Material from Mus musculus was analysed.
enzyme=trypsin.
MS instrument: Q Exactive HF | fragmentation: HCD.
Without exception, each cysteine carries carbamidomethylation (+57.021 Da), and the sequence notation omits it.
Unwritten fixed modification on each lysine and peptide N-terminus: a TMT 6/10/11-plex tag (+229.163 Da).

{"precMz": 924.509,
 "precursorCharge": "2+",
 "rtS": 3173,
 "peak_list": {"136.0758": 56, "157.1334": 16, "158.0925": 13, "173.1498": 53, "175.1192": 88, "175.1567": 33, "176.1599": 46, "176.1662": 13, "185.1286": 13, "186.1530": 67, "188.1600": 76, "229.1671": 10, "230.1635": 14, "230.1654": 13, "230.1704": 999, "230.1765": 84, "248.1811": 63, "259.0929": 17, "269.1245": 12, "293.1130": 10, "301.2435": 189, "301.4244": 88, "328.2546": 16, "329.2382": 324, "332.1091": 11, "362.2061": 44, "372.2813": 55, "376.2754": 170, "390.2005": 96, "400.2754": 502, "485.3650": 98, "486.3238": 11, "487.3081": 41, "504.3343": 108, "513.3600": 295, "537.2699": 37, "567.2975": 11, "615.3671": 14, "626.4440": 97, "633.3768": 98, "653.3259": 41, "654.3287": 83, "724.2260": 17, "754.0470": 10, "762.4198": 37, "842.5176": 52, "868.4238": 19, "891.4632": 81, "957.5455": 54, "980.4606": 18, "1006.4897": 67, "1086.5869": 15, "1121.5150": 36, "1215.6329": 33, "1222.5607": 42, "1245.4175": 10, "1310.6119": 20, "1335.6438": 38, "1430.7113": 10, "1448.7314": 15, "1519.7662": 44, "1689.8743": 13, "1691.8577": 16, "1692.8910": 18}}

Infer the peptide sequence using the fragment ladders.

Precursor (2+) at m/z 924.509: neutral mass 1847.003 Da.

Take water plus a proton (19.018) as the start and read the y series from the C-terminus:
y1 376.2754: +357.2576 = K(+229.16)
y2 504.3343: +128.0589 = Q
y3 633.3768: +129.0425 = E
y4 762.4198: +129.0430 = E
y5 891.4632: +129.0434 = E
y6 1006.4897: +115.0265 = D
y7 1121.5150: +115.0253 = D
y8 1222.5607: +101.0457 = T
y9 1335.6438: +113.0831 = L/I
y10 1448.7314: +113.0876 = L/I
y11 1519.7662: +71.0348 = A
From: last y ion; to: whole peptide (MH+); difference: 328.24 = V with the terminal +229.16

b ions read from the N-terminal end; the starting point is a proton (1.007):
b1 329.2382: +328.2309 = V with the terminal +229.16
b2 400.2754: +71.0372 = A
b3 513.3600: +113.0846 = L/I
b4 626.4440: +113.0840 = L/I
b6 842.5176: +216.0736 = maybe D + T, or E + S; order not shown
b7 957.5455: +115.0279 = D
b8 1086.5869: +129.0414 = E
b9 1215.6329: +129.0460 = E
From the final b ion to the full peptide (MH+, water subtracted): 614.37 = a gap that this step does not resolve

The peptide comes out as VAILTDDEEEQK, calculated mass 1846.993 Da. These steps cannot tell L from I.

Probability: 99%
Peak labels: 157.1334 is int AI-CO, 185.1286 is int AI, 230.1704 is intact tag, 259.0929 is int EE, 301.2435 is a1, 329.2382 is b1, 332.1091 is int TDD, 372.2813 is a2, 376.2754 is y1, 400.2754 is b2, 485.3650 is a3, 486.3238 is y2-H2O, 487.3081 is y2-NH3, 504.3343 is y2, 513.3600 is b3, 615.3671 is y3-H2O, 626.4440 is b4, 633.3768 is y3, 762.4198 is y4, 842.5176 is b6, 891.4632 is y5, 957.5455 is b7, 1006.4897 is y6, 1086.5869 is b8, 1121.5150 is y7, 1215.6329 is b9, 1222.5607 is y8, 1335.6438 is y9, 1430.7113 is y10-H2O, 1448.7314 is y10, 1519.7662 is y11